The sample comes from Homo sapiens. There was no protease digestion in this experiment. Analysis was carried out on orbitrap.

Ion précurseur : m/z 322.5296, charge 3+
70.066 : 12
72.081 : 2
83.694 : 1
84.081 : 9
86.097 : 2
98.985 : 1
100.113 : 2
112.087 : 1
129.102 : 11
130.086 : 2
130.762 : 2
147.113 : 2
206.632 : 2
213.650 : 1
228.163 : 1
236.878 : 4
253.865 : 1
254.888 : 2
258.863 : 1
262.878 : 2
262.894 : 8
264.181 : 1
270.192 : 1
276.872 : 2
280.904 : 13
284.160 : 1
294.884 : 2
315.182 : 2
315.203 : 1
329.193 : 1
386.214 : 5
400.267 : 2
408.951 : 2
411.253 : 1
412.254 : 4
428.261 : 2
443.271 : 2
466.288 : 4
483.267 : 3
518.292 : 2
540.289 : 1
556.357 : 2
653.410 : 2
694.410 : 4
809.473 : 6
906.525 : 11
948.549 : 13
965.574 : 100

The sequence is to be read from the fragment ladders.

The precursor at m/z 322.5296 with charge 3+ has a neutral mass of 964.567 Da.

Beginning at water plus a proton (19.018), read the y ions from the C-terminus:
y 329.193: +310.175 = an open gap
y 386.214: +57.021 = G
y 483.267: +97.053 = P
y 540.289: +57.022 = G
y 809.473: +269.184 = possibly L/I + R
Delta mass, final y ion to intact peptide (MH+): 156.10 = R

b series read N-terminus first; origin at a proton (1.007):
b2 270.192: +269.185 = possibly L/I + R
b 694.410: +424.218 = an open gap
Last b -> MH+ - H2O (whole peptide): 253.15 = possibly P + R

b 270.192 plus y 809.473 differs from the neutral mass plus two protons by 113.08 = L/I
b 270.192 plus y 540.289 differs from the neutral mass plus two protons by 156.10 = R
b 694.410 plus y 329.193 differs from the neutral mass plus two protons by 57.02 = G

Reading, N- to C-terminus: RLRGPGG[253.15] (unresolved stretches are given as masses). Each L may be isoleucine.

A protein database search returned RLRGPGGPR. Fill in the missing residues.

253.15: PR, 253.154 by calculation
Peptide mass: 964.568 Da (calculated).

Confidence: 0.99
Explained peaks: {"immonium P": 70.066, "immonium L/I": 86.097, "immonium R-NH3": 112.087, "b3++": 213.650, "b2": 270.192, "y3": 329.193, "y4": 386.214, "b4-NH3": 466.288, "y5": 483.267, "y6": 540.289, "b7": 694.410, "y8": 809.473, "precursor": 965.574}